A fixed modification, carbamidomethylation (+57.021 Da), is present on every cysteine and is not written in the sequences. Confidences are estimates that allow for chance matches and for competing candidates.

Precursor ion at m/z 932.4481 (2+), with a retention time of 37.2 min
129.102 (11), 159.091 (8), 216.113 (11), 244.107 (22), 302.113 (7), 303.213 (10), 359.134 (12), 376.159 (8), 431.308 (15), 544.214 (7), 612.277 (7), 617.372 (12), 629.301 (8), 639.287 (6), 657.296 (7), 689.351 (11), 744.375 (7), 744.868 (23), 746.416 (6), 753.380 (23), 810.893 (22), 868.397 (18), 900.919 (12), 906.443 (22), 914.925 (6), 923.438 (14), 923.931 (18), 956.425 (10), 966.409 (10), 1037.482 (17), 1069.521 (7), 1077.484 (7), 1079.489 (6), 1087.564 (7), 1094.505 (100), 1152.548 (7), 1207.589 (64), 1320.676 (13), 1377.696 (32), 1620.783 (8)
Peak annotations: y1-H2O at 129.102; imm W at 159.091; a2 at 216.113; b2 at 244.107; internal WD at 302.113; y2 at 303.213; b3 at 359.134; y3 at 431.308; b5 at 544.214; y5 at 617.372; a6 at 629.301; b6-H2O at 639.287; b6 at 657.296; y12²⁺ at 689.351; y13-H2O²⁺ at 744.375; y13-NH3²⁺ at 744.868; y6 at 746.416; y13²⁺ at 753.380; y14²⁺ at 810.893; y7 at 906.443; precursor-H2O²⁺ at 923.438; precursor-NH3²⁺ at 923.931; y8 at 1037.482; y9-NH3 at 1077.484; y9 at 1094.505; y10 at 1207.589; y11 at 1320.676; y12 at 1377.696; y14 at 1620.783
Proposed sequence: GWDQGLLGMCEGEKRK - very high, 99%
Formula: C78H126N24O25S2 | Theoretical neutral mass: 1862.8767 Da | Mass error: +2.6 ppm | Explained intensity: 84% | Bonds covered: 12 of 15 | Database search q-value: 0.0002 | Protein match: Peptidyl-prolyl cis-trans isomerase FKBP2 (FKBP2, P26885) | Location: 88-103 | Species: Homo sapiens | Order not shown by the fragments: G1-W2, G12-E13, R15-K16

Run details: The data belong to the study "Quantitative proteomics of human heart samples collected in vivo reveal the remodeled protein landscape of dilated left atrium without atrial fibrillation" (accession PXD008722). The sample was prepared from Homo sapiens. Conditions of this sample: material: right atrium biopsy; clinical group: mitral valve regurgitation; fraction: 11. Enzymatic digestion was performed using trypsin. Setup: Q Exactive, HCD.